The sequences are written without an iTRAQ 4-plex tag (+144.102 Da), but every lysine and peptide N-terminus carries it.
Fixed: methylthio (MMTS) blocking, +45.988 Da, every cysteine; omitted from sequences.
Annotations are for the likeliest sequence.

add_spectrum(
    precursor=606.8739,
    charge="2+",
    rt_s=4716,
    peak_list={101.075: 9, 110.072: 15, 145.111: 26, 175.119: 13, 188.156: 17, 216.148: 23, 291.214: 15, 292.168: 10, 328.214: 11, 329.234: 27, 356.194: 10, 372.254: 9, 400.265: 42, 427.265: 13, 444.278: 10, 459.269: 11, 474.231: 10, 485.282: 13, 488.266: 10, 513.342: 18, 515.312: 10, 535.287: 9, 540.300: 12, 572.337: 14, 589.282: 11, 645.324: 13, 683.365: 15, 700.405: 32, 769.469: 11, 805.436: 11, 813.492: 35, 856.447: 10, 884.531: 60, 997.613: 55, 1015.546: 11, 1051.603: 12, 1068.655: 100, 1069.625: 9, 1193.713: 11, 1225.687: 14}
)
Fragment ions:
175.119 y(1)
700.405 y(6)
813.492 y(7)
884.531 y(8)
997.613 y(9)
216.148 b(1)
329.234 b(2)
400.265 b(3)
513.342 b(4)
769.469 b(6)
427.265 y(4)-NH3
356.194 internal QQV
145.111 whole tag
Best candidate: AIAIQQVGIR
Estimated probability: 0.99
Other possibilities: none close
Chemical formula: C51[13C]3H97N16[15N]O14
Bond coverage: 6 of 9
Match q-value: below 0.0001
Protein: GTP cyclohydrolase FolE2 (folE2, A0A2W1K056)
Taxon: Acidithiobacillus ferrooxidans

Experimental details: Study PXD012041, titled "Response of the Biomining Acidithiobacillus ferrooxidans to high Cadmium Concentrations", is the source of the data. The sample is from Acidithiobacillus ferrooxidans ATCC 53993. Sample conditions: strain: ATCC 53993; material: cells; itraq mix: control (114), adapted to 100 mM CdSO4 (115), 60 min shock in 75 mM CdSO4 (116). Cleavage enzyme: trypsin. The spectra were recorded on TripleTOF 5600.